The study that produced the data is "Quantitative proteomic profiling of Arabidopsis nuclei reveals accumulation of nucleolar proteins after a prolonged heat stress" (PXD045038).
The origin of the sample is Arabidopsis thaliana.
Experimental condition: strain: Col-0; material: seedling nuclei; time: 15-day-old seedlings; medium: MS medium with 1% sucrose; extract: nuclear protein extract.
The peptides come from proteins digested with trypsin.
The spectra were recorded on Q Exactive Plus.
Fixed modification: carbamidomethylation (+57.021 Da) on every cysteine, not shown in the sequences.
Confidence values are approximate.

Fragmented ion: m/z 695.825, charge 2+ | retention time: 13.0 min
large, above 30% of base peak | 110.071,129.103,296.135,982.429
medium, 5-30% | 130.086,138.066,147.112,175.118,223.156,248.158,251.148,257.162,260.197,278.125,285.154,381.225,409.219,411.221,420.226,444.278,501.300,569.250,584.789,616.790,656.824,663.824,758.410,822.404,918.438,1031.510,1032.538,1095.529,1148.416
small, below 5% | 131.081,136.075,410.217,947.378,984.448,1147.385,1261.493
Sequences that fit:
1. SAHICSSM[+15.9949]GPSIK (confidence 99%)
Explained intensity: 78%
Bond coverage: 8 of 12
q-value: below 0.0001
Observed mass: 1389.635 Da
Fragment matches:
mz,ion
110.071,imm H
129.103,y1-18
130.086,y1-17
131.081,a2
147.112,y1
223.156,HI-28 internal
251.148,HI internal
260.197,y2
278.125,b3-18
296.135,b3
381.225,a4
409.219,b4
444.278,y4
501.300,y5
569.250,b5
584.789,y11-64^2
616.790,y11^2
663.824,precursor-64^2
822.404,y8
918.438,y9-64
947.378,b9
982.429,y9
1095.529,y10